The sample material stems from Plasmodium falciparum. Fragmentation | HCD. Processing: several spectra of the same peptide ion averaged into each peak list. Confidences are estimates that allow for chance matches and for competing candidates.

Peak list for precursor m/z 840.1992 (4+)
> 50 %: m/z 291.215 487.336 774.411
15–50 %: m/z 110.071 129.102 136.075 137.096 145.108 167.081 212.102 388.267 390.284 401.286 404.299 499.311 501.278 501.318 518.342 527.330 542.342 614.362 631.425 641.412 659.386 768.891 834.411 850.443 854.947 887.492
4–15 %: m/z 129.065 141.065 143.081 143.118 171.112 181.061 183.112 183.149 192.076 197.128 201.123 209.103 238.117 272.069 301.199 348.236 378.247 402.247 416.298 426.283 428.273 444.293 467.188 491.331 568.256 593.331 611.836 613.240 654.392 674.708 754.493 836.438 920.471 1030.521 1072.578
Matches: {"(+144.10)-VSLTNDIGQLLSC(+57.02)IHDIK(+144.10)LDGTC(+57.02)DIIR": "fairly high, 90%"}
Molecular formula: C138[13C]6H245N39[15N]2O46S2
Matched intensity: 31%
Cleavages seen: 9 of 26
Order taken from the database: V1-L3, T4-N5, G8-Q9, S12-I14, H15-D20, G21-D24, I25-R27
Identified fragments: y3 401.29; y7 834.41; y13++ 850.44; y16++ 1030.52; b3 444.29; b5 659.39; b6 774.41; b7 887.49; b9 1072.58; b3-H2O 426.28; b4-H2O 527.33; a3 416.30; int. DIK(+144.10) 501.32; Imm-H 110.07; whole tag 145.11